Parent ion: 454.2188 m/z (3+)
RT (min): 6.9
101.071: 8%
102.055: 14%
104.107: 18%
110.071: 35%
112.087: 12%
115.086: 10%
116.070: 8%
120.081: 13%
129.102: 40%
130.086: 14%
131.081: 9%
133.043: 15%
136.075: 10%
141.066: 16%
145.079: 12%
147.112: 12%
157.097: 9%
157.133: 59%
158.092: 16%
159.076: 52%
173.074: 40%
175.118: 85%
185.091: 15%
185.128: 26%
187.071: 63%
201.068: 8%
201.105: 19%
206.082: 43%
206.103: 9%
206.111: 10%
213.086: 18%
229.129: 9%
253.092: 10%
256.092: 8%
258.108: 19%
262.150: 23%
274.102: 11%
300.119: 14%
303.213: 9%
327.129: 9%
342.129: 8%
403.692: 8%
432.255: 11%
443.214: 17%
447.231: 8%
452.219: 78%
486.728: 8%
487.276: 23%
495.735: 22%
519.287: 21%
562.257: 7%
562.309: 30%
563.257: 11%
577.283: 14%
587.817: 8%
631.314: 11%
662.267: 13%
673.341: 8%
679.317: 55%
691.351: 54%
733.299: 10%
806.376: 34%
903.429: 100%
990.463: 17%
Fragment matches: 175.12 [y1 +R]; 303.21 [y2 +K]; 562.31 [y4 +GW(+15.99)]; 691.35 [y5 +E]; 806.38 [y6 +D]; 403.69 [y6++]; 903.43 [y7 +P]; 452.22 [y7++]; 990.46 [y8 +S]; 495.74 [y8++]; 185.13 [b2 +IA]; 158.09 [y1-NH3]; 487.28 [y3-H2O]; 673.34 [y5-H2O]; 443.21 [y7-H2O++]; 486.73 [y8-H2O++]; 157.13 [a2]; 131.08 [int(AS-CO)]; 141.07 [int(AS-H2O)]; 157.10 [int(SP-CO)]; 159.08 [int(AS)]; 185.09 [int(SP)]; 187.07 [int(AD)]; 213.09 [int(PD)]; 256.09 [int(DAS-H2O)]; 258.11 [int(ADA)]; 274.10 [int(DAS)]; 300.12 [int(SPD)]; 342.13 [int(PDE)]; 102.06 [imm. E]; 112.09 [imm. R-NH3]
Interpretation: IADASPDEGW(+15.99)KR
Match confidence: 0.75
Measured neutral mass: 1359.635 Da

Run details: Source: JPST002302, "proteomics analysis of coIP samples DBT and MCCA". Organism(s): Mus musculus. Sample details: genotype: wild type; treatment: anti-MCCA antibody pull-down. Enzymatic digestion was performed using trypsin. The spectra come from Q Exactive, and fragmentation was by HCD.